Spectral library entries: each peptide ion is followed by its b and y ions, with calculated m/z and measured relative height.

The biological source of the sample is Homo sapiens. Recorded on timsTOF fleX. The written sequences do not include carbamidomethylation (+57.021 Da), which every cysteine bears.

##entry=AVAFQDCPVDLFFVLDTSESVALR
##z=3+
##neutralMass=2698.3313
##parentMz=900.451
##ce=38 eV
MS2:
288.203 = 43.2 "y2"
359.240 = 12.5 "y3"
389.218 = 22.6 "b4"
431.735 = 19.6 "y8 2+"
458.309 = 20.4 "y4"
517.277 = 23.4 "b5"
545.341 = 51.1 "y5"
545.791 = 22.0 "y10 2+"
595.325 = 10.1 "y11 2+"
632.304 = 21.7 "b6"
668.859 = 26.1 "y12 2+"
674.383 = 55.2 "y6"
742.393 = 16.8 "y13 2+"
761.415 = 41.3 "y7"
792.334 = 24.5 "b7"
862.463 = 57.3 "y8"
889.387 = 9.8 "b8"
954.509 = 22.8 "y17 2+"
977.490 = 100.0 "y9"
988.456 = 10.6 "b9"
1034.525 = 12.5 "y18 2+"
1090.574 = 78.0 "y10"
1103.483 = 23.9 "b10"
1156.067 = 2.4 "y20 2+"
1189.642 = 29.6 "y11"
1216.567 = 16.8 "b11"
1229.602 = 5.7 "y21 2+"
1336.711 = 2.4 "y12"
1363.635 = 10.9 "b12"
1483.779 = 12.0 "y13"
1510.703 = 30.4 "b13"
1609.772 = 5.2 "b14"

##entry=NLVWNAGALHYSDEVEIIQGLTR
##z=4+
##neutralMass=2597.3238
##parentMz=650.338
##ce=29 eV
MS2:
327.203 = 48.2 "b3"
389.251 = 63.6 "y3"
446.272 = 54.5 "y4"
513.282 = 10.0 "b4"
574.331 = 100.0 "y5"
627.325 = 8.2 "b5"
687.415 = 69.1 "y6"
721.347 = 67.3 "b13 2+"
785.868 = 92.7 "b14 2+"
800.499 = 48.2 "y7"
835.402 = 76.4 "b15 2+"
899.923 = 60.9 "b16 2+"
929.541 = 10.0 "y8"
950.992 = 57.3 "y17 2+"
986.510 = 18.2 "y18 2+"
1043.532 = 65.5 "y19 2+"
1076.564 = 41.8 "b10"
1326.659 = 47.3 "b12"

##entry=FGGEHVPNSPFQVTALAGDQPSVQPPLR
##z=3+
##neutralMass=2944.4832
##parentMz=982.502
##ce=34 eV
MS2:
447.264 = 6.2 "y8 2+"
482.309 = 57.9 "y4"
597.317 = 37.2 "y11 2+"
610.367 = 48.3 "y5"
627.289 = 33.8 "b6"
632.836 = 37.2 "y12 2+"
649.302 = 100.0 "b12 2+"
709.436 = 48.3 "y6"
749.360 = 51.0 "b14 2+"
775.420 = 49.7 "y15 2+"
784.878 = 67.6 "b15 2+"
824.954 = 44.8 "y16 2+"
838.384 = 33.8 "b8"
841.420 = 45.5 "b16 2+"
876.939 = 46.9 "b17 2+"
893.520 = 33.1 "y8"
905.450 = 51.7 "b18 2+"
1021.579 = 40.7 "y9"
1026.992 = 45.5 "b20 2+"
1136.606 = 32.4 "y10"
1193.627 = 43.5 "y11"
1232.598 = 6.2 "b24 2+"
1264.664 = 38.6 "y12"

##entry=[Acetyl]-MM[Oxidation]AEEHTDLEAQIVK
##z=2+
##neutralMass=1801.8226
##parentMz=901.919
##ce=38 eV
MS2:
321.094 = 65.2 "b2"
521.173 = 55.1 "b4"
558.361 = 100.0 "y5"
888.323 = 13.0 "b7"
1116.434 = 65.2 "b9"
1153.621 = 73.9 "y10"
1316.513 = 34.8 "b11"
1411.706 = 30.4 "y12"